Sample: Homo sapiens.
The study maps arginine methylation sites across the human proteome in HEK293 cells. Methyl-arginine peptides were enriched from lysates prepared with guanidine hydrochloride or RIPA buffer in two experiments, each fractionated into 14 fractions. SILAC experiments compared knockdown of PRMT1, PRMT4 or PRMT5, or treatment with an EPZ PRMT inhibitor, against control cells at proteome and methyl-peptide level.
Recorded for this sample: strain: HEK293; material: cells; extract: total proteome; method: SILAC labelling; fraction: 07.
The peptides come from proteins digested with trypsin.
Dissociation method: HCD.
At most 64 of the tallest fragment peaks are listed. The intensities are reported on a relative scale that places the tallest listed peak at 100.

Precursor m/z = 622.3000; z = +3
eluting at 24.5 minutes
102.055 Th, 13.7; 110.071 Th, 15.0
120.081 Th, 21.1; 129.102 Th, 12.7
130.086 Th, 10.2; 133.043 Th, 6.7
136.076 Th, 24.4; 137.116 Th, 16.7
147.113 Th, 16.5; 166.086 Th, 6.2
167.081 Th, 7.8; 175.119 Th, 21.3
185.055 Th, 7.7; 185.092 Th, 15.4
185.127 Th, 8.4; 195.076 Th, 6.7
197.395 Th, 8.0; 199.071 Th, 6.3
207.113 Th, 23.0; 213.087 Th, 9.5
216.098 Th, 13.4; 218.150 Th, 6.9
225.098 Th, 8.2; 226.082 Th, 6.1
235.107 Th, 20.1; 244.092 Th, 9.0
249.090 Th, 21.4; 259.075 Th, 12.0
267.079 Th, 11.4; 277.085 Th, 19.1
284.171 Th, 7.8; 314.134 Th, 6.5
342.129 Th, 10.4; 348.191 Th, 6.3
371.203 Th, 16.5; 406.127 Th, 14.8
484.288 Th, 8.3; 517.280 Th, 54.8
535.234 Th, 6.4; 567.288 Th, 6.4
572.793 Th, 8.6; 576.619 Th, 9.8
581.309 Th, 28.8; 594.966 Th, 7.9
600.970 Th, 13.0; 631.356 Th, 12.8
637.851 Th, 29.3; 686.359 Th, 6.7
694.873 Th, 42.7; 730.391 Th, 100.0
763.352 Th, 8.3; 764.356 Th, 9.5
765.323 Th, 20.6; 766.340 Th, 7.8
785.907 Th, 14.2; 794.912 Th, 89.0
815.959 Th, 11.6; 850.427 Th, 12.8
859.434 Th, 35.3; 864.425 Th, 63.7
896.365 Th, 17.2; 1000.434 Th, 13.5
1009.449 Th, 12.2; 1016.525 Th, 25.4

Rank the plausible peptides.
M(+15.99)EEANIQPNRVTYQR [99%]

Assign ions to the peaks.
mz,ion
730.391,y12^2
794.912,y13^2
517.280,y8^2
694.873,y11^2
859.434,y14^2
637.851,y10^2
581.309,y9^2
1016.525,y8-NH3
136.076,immonium Y
249.090,a2
175.119,y1
277.085,b2
406.127,b3
785.907,y13-H2O^2
102.055,immonium E
600.970,prec-CH4SO^3
850.427,y14-H2O^2
259.075,b2-H2O
342.129,b3-CH4SO
213.087,b2-CH4SO
572.793,y9-NH3^2
686.359,y11-NH3^2
567.288,y4

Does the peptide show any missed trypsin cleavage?
Missed cleavages: 1; C-terminal to R10.

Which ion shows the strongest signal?
That's y12^2 at m/z 730.391, in other words the last 12 residues (ANIQPNRVTYQR), charge 2+.

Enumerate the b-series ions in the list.
b2 and b3.